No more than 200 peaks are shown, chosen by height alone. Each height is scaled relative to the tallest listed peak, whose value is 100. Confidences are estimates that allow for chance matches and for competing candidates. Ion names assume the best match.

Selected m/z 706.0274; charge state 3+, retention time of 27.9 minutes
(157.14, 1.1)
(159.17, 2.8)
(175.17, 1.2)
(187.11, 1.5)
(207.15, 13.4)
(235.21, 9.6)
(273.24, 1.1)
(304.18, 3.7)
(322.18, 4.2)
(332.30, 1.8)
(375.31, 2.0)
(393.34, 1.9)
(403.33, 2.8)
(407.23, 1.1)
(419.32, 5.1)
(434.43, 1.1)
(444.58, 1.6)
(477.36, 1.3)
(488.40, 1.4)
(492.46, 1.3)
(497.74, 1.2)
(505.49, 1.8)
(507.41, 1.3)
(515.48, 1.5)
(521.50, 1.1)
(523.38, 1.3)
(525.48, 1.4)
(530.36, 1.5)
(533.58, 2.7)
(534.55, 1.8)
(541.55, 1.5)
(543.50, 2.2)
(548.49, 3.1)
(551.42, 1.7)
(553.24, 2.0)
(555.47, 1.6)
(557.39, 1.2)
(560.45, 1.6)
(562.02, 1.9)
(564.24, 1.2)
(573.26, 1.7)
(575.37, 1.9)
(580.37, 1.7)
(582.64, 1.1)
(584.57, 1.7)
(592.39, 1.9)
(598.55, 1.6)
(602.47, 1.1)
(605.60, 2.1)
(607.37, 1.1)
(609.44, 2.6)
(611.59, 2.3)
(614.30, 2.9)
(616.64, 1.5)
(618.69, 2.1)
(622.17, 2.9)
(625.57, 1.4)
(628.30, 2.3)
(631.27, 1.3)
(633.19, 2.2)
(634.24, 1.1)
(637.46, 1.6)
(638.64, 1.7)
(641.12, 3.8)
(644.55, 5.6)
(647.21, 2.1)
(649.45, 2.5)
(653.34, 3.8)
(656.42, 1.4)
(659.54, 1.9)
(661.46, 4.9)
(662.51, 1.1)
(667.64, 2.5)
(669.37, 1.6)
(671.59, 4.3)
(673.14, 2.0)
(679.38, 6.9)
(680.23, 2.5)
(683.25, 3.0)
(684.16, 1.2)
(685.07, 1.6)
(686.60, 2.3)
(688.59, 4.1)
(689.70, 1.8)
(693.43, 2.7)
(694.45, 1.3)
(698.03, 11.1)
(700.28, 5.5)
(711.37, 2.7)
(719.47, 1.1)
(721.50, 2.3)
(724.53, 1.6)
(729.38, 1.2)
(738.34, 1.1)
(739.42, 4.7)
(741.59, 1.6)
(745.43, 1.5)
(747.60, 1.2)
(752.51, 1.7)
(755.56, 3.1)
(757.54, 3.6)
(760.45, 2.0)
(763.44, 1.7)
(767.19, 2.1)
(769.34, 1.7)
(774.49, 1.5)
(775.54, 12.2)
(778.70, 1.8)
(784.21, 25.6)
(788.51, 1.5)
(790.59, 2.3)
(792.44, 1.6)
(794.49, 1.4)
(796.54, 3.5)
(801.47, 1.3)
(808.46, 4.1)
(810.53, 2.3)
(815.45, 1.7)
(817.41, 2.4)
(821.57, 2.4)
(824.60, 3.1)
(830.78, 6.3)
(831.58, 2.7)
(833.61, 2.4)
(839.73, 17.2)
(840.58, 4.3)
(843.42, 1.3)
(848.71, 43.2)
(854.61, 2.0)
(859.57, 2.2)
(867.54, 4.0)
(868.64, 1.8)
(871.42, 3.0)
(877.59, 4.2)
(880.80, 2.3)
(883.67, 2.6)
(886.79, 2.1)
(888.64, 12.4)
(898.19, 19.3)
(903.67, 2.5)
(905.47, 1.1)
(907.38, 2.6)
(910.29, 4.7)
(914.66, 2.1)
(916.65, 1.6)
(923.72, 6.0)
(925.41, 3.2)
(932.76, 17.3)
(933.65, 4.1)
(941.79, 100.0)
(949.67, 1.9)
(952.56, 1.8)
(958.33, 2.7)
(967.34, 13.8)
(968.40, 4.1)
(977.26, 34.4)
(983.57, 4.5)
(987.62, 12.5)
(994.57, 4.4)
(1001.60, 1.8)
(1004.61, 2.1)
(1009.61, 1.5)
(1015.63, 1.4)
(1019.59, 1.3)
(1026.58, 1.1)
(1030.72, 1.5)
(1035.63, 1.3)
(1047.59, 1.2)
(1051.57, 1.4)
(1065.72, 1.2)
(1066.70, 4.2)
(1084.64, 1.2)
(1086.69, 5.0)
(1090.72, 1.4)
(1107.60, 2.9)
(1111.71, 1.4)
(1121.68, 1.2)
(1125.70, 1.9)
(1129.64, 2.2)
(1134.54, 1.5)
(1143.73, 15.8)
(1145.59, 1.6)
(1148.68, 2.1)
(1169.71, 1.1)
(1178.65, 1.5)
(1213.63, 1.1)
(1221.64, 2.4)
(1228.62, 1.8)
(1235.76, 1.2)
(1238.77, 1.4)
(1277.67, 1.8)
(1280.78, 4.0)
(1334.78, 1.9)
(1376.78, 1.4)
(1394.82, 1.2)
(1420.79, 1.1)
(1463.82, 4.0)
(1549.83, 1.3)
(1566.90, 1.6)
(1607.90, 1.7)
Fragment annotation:
- 419.32: y4
- 548.49: y5
- 661.46: y6
- 775.54: y7
- 888.64: y8
- 987.62: y9
- 1086.69: y10
- 1143.73: y11
- 1280.78: y12
- 641.12: y12++
- 698.03: y13++
- 755.56: y14++
- 784.21: y15++
- 848.71: y16++
- 898.19: y17++
- 941.79: y18++
- 977.26: y19++
- 235.21: b2
- 322.18: b3
- 1129.64: b11
- 757.54: y7-H2O
- 839.73: y16-H2O++
- 932.76: y18-H2O++
- 403.33: b4-H2O
- 207.15: a2
- 662.51: y6 M+1
Call: YASVEGDNHGVVLNLESGKK - high, 99%
PTMs: none
Molecular formula: C91H146N26O32
Calculated monoisotopic mass: 2115.0596 Da
Intensity explained: 50%

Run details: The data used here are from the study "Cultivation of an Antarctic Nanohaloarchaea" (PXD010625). Sample conditions: run type: fraction series; organism: Candidatus Nanohaloarchaeum antarcticus with Halorubrum lacusprofundi (enrichment co-culture); material: cells (whole cell protein extract); extract: SDS-PAGE gel slice, in-gel trypsin digest; fraction: gel slice 52-95 kDa. The peptides result from digestion with trypsin. The instrument in this experiment was Orbitrap Fusion Lumos. The fragment scans are low resolution (about ±0.5 m/z).